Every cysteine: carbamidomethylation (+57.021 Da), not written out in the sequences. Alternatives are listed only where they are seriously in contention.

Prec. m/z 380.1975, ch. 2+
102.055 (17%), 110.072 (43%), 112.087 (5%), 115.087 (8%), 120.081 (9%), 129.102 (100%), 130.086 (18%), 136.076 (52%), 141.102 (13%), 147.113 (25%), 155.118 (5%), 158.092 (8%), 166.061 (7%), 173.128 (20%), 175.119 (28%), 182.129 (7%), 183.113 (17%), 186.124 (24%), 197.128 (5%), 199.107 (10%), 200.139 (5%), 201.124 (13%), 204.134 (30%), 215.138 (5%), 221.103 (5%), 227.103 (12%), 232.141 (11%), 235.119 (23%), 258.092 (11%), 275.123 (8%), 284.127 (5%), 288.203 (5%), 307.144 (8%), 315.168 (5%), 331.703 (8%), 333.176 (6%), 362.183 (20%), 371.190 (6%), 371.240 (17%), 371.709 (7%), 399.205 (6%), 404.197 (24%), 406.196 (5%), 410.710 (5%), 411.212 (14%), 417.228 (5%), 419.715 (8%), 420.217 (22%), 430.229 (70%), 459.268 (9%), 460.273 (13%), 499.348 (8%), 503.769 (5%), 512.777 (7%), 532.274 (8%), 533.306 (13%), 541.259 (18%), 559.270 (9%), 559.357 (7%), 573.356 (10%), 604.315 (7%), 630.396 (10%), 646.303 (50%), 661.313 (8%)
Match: LSEPEGK [almost certain]
Modifications: none
Formula: C32H54N8O13
Calculated mass: 758.3810 Da
Bonds covered: 6 of 6
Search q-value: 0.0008
Organism: Mus musculus
Peaks accounted for: Imm-E = 102.055, y1-H2O = 129.102, y1-NH3 = 130.086, y1 = 147.113, a2 = 173.128, b2-H2O = 183.113, y2-H2O = 186.124, b2 = 201.124, y2 = 204.134, y3-H2O = 315.168, y3 = 333.176, precursor-H2O^2 = 371.190, y4 = 430.229, y5-H2O = 541.259, y5 = 559.270, y6 = 646.303

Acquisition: The origin of the sample is Mus musculus. Recorded for this sample: genotype: wild type; material: kidney; extract: integral membrane fraction (carbonate-extracted); time: adult. Proteins were proteolysed with trypsin.